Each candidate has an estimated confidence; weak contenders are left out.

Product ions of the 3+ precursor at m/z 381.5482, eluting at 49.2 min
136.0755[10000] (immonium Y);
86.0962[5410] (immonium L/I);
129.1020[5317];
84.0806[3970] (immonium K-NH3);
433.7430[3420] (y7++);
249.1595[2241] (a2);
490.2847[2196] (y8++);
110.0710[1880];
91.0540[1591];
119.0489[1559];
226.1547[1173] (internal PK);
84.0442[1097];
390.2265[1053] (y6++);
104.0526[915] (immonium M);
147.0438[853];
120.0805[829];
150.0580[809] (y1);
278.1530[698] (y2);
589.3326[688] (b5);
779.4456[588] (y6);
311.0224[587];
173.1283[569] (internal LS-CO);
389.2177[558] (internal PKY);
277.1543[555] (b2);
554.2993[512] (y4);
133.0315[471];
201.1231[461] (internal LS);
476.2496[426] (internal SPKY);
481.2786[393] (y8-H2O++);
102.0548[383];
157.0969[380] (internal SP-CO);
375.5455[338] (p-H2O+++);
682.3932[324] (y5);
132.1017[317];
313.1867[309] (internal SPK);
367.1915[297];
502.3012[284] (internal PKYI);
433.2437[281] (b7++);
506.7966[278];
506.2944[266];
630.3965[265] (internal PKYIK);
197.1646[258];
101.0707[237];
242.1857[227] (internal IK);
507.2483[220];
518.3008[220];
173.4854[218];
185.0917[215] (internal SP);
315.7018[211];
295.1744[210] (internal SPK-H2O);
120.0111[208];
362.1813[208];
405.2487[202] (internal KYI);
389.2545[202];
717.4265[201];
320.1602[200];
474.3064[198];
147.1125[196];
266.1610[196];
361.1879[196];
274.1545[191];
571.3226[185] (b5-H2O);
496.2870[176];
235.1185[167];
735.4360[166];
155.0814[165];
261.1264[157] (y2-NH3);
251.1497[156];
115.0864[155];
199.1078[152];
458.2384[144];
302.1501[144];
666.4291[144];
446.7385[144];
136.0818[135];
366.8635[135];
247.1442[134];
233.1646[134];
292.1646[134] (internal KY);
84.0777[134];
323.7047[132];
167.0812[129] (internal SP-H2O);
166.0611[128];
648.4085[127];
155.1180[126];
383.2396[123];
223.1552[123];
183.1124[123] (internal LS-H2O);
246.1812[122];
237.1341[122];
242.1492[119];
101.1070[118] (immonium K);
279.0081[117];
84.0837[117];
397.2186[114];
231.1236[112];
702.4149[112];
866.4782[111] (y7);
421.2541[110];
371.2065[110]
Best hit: YLSPKYIKM [near certain, 99%]
PTMs: none | Precursor error: +1.9 ppm | Intensity explained: 63% | Bonds covered: 7 of 8 | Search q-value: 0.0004 | Taxon: Homo sapiens

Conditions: The biological source of the sample is Homo sapiens. Sample details: run type: fraction series; strain: SK-N-MC expressing HLA-A*02:01; material: cells; health: Ewing sarcoma; treatment: interferon gamma; dose: 100 IU/mL; time: 24 h; extract: HLA class I peptides (bb7.2 immunoprecipitation); fraction: 10. The peptides were measured without protease digestion. The mass spectrometer used was Orbitrap Fusion, with HCD as the fragmentation method.